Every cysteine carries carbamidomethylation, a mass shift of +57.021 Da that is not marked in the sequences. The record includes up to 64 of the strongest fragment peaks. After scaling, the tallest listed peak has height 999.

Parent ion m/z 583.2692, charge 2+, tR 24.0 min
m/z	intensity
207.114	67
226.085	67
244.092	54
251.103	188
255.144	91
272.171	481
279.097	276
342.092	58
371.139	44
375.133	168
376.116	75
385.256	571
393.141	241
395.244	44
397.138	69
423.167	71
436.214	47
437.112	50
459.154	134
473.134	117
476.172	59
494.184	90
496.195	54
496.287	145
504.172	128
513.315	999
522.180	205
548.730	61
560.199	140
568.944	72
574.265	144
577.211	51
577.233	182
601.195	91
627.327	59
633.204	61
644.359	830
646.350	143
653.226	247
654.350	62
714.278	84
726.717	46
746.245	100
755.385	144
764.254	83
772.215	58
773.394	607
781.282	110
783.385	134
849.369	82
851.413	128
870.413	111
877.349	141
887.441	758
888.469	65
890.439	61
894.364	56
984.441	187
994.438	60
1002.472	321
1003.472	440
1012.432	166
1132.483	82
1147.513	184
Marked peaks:
244.092  internal-NE
251.103  a2
255.144  y2-17
272.171  y2
279.097  b2
375.133  b3-18
376.116  b3-17
385.256  y3
393.141  b3
496.287  y4-17
504.172  b4-18
513.315  y4
522.180  b4
574.265  precursor-18^2+
627.327  y5-17
644.359  y5
653.226  b5
755.385  y6-18
764.254  b6-17
773.394  y6
781.282  b6
870.413  y7-17
877.349  b7-17
887.441  y7
894.364  b7
984.441  y8-18
1002.472  y8
Sequence: YDNEMQIPR
Est. probability: 99%
Also possible: none close
Modifications: none
Formula: C49H76N14O17S
Calculated monoisotopic mass: 1164.5234 Da
Intensity explained: 68%
Bonds covered: 7 of 8
Protein: Large ribosomal subunit protein uL5 (rplE, Q57CS0)

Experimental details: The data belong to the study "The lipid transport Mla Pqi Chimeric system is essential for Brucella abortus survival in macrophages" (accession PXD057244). Taxon: Brucella abortus. Recorded for this sample: material: cell lysate; extract: Strep-tag affinity pull-down of MpcA (MagStrep XT beads). The digest was prepared with trypsin. The mass spectrometer was timsTOF Pro.